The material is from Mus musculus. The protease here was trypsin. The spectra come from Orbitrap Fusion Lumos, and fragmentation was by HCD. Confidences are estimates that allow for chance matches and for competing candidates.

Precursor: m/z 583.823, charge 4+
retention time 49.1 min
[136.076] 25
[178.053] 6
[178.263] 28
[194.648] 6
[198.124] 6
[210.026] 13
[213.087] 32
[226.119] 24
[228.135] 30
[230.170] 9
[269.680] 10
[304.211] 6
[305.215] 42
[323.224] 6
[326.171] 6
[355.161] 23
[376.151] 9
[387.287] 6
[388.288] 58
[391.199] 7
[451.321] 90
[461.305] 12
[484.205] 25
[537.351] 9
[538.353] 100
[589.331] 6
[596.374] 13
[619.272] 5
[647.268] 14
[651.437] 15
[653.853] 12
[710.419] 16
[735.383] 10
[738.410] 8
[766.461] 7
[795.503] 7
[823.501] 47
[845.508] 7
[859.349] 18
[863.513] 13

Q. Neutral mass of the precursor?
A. Applying (m/z − 1.00728) × 4 yields 2331.263 Da.

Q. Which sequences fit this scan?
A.
1. LNYK(tmtpro)PQEEYPDLSK(tmtpro) | confident, 99%

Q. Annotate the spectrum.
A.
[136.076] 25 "Imm-Y"
[178.053] 6 "unassigned"
[178.263] 28 "unassigned"
[194.648] 6 "unassigned"
[198.124] 6 "int PQ-CO"
[210.026] 13 "unassigned"
[213.087] 32 "int PD"
[226.119] 24 "int PQ"
[228.135] 30 "b2"
[230.170] 9 "unassigned"
[269.680] 10 "y2++"
[304.211] 6 "unassigned"
[305.215] 42 "cleaved tag"
[323.224] 6 "unassigned"
[326.171] 6 "int PDL"
[355.161] 23 "int PQE"
[376.151] 9 "int YPD"
[387.287] 6 "unassigned"
[388.288] 58 "unassigned"
[391.199] 7 "b3"
[451.321] 90 "y1"
[461.305] 12 "unassigned"
[484.205] 25 "int PQEE"
[537.351] 9 "unassigned"
[538.353] 100 "y2"
[589.331] 6 "b7++"
[596.374] 13 "int YK(tmtpro)"
[619.272] 5 "unassigned"
[647.268] 14 "int PQEEY"
[651.437] 15 "y3"
[653.853] 12 "b8++"
[710.419] 16 "int NYK(tmtpro)"
[735.383] 10 "b9++"
[738.410] 8 "unassigned"
[766.461] 7 "y4"
[795.503] 7 "a4"
[823.501] 47 "b4"
[845.508] 7 "y5-H2O"
[859.349] 18 "unassigned"
[863.513] 13 "y5"